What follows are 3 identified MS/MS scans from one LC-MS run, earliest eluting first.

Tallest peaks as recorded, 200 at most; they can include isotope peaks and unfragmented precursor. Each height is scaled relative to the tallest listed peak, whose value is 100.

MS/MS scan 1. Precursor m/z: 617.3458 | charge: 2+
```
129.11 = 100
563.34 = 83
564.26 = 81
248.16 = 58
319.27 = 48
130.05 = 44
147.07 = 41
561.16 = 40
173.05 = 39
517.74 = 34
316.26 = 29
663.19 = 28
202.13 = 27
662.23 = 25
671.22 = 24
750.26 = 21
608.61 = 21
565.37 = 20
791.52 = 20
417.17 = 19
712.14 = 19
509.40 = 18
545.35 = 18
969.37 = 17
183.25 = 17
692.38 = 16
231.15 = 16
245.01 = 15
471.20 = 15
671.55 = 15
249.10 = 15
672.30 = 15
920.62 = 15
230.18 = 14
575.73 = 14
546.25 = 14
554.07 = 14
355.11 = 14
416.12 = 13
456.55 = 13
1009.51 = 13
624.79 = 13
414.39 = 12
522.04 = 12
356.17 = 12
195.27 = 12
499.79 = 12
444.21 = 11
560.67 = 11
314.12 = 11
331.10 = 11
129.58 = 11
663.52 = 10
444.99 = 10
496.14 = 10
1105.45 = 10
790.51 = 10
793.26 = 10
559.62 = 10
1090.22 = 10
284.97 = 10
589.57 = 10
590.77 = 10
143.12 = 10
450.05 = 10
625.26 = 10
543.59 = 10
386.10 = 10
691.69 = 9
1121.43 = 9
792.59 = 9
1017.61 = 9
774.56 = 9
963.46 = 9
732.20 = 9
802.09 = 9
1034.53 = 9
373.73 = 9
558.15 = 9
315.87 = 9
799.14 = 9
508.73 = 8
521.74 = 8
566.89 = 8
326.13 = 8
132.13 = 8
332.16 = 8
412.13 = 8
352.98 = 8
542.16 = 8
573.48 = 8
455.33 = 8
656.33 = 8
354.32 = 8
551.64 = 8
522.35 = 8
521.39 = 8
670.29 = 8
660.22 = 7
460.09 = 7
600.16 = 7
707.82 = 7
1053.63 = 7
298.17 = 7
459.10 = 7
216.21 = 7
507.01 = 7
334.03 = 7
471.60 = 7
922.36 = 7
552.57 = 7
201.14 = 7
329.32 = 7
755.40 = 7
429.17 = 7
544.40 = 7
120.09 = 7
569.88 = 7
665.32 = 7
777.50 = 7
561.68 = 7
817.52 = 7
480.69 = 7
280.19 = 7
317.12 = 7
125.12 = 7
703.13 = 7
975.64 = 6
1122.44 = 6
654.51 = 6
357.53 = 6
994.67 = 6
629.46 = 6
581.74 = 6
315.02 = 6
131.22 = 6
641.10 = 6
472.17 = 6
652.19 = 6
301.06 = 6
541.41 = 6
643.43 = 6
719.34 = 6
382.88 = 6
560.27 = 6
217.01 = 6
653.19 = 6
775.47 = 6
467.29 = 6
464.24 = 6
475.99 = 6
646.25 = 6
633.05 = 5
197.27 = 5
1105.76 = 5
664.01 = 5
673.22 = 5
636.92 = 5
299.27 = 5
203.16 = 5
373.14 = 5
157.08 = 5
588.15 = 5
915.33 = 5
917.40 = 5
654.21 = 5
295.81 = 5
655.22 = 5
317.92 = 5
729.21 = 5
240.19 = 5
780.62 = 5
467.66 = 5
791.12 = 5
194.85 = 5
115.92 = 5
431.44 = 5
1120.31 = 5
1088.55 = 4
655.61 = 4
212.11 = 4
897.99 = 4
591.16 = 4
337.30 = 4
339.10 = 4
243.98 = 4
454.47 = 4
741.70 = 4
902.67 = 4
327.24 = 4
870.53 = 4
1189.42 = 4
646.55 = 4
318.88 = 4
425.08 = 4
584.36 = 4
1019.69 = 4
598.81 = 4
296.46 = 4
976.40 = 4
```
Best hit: LSNEKVPFATK
How sure: 0.99
Fragment assignments:
imm F	120.09
y1-18	129.11
y1	147.07
a2	173.05
b2	201.14
y2-17	231.15
y2	248.16
b3-17	298.17
y3	319.27
a4	416.12
b4	444.21
y9^2	517.74
y10^2	561.16
y5	563.34
precursor-18^2	608.61
y6	662.23
b6	671.22
y7	790.51

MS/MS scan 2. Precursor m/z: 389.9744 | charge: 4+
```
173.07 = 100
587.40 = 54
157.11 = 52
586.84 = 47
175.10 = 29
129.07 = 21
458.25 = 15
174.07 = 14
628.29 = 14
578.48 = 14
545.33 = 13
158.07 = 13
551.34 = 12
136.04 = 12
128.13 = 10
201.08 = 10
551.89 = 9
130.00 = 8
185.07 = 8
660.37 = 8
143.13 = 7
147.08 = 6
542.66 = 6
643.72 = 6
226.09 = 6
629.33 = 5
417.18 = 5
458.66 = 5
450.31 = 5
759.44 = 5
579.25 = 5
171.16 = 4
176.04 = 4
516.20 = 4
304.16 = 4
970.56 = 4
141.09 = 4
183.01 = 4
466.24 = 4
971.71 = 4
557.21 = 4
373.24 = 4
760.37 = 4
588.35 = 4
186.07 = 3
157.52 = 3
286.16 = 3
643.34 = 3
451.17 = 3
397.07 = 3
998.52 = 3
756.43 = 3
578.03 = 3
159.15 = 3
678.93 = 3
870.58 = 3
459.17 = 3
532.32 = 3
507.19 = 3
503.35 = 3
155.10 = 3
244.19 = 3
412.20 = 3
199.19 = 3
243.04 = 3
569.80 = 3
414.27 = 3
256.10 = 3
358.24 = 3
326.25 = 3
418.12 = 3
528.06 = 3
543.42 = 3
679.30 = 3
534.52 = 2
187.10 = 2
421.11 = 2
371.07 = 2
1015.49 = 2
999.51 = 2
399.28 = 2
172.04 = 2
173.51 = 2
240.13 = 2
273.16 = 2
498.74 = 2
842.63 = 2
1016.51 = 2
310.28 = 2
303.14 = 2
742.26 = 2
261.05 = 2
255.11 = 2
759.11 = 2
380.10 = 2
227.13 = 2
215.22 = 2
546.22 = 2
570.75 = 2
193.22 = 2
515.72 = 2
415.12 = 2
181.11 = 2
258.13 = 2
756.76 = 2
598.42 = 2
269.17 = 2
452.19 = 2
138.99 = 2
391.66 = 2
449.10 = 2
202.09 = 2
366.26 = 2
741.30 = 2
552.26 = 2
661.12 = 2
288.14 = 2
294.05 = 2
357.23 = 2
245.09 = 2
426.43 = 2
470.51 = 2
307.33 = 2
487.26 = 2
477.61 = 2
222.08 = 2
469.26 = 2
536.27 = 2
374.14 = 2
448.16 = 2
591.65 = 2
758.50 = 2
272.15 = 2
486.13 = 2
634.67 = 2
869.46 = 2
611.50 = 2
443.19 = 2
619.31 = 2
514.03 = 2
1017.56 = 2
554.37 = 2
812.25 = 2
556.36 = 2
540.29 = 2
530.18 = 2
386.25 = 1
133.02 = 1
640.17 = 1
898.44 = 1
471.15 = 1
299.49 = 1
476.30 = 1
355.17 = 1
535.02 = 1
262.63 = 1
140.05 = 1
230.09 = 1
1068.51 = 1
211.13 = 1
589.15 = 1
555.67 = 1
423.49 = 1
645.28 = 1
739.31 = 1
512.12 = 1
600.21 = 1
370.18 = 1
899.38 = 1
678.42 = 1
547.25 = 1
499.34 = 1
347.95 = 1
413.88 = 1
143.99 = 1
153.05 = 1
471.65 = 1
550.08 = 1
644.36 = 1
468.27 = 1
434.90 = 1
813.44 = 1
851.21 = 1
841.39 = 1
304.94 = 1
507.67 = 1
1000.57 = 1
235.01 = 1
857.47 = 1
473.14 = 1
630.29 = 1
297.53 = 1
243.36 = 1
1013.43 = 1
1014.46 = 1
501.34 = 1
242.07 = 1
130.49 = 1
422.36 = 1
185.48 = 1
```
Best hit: TVAIAADRVDKIER
How sure: 0.99
Fragment assignments:
y1-18	157.11
a2	173.07
y1	175.10
b2	201.08
a3	244.19
y2	304.16
y3	417.18
y7^2	458.25
y4	545.33
y4 isotope	546.22
y9^2	551.34
y10^2	586.84
y5	660.37
y6	759.44

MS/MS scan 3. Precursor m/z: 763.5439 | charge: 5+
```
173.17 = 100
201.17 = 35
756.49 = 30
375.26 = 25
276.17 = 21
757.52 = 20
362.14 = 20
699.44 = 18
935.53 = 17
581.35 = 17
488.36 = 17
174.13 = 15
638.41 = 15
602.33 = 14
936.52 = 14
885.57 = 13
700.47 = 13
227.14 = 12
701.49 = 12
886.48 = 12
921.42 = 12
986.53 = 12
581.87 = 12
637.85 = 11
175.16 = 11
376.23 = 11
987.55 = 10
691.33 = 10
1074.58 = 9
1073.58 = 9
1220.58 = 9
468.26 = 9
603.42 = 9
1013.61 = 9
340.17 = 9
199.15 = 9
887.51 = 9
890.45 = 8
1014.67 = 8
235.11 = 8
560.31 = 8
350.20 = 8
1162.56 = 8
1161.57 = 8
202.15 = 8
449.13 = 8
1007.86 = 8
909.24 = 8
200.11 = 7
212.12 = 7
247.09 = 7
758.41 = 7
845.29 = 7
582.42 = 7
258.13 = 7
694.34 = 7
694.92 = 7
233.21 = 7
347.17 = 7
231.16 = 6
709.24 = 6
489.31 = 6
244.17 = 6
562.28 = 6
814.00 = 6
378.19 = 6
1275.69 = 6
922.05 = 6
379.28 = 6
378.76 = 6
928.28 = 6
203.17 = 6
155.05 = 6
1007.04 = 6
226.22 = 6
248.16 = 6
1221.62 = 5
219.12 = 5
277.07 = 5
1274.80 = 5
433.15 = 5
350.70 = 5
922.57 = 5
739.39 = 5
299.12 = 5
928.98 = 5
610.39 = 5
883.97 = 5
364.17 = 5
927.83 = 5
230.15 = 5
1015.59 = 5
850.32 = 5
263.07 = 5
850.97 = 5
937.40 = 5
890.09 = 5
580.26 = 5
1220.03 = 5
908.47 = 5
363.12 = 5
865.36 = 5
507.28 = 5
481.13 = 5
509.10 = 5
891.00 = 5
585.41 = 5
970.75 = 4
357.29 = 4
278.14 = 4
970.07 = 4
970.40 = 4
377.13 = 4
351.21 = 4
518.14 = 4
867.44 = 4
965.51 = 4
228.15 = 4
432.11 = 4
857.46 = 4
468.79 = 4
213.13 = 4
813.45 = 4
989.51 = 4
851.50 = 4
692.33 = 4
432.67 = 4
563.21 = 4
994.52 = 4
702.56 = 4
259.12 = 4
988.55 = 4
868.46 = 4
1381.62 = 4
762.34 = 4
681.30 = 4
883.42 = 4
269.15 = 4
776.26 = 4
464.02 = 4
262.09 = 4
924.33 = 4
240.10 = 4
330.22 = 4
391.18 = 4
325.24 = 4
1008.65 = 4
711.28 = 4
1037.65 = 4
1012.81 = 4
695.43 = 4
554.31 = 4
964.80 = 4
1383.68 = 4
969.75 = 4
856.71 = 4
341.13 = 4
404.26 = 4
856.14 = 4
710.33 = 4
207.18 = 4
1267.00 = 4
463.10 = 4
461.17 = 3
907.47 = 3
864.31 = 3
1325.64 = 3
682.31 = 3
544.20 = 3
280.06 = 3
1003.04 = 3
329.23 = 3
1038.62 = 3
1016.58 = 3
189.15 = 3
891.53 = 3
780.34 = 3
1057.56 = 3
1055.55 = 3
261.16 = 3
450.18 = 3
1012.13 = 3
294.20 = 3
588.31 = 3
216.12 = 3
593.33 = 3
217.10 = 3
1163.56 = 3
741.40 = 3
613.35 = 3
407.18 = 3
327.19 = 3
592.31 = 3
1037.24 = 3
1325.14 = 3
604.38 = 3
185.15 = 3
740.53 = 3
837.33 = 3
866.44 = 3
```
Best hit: TVMDDFAQFLDTC[Carbamidomethyl]C[Carbamidomethyl]KAADKDTC[Carbamidomethyl]FSTEGPNLVTR
How sure: 0.99
Fragment assignments:
a2	173.17
y1	175.16
b2	201.17
y2	276.17
y3	375.26
y4	488.36
y4 isotope	489.31
b5	562.28
y5	602.33
y17^3	637.85
b6-18	691.33
b6-18 isotope	692.33
y6	699.44
b6	709.24
b6 isotope	710.33
y7	756.49
b7	780.34
y8	885.57
b8-18	890.45
y9	986.53
y10	1073.58
y11	1220.58
y11 isotope	1221.62

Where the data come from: organism=Mus musculus. Peptides were generated by digestion with trypsin. Fragment m/z values are accurate only to about 0.5.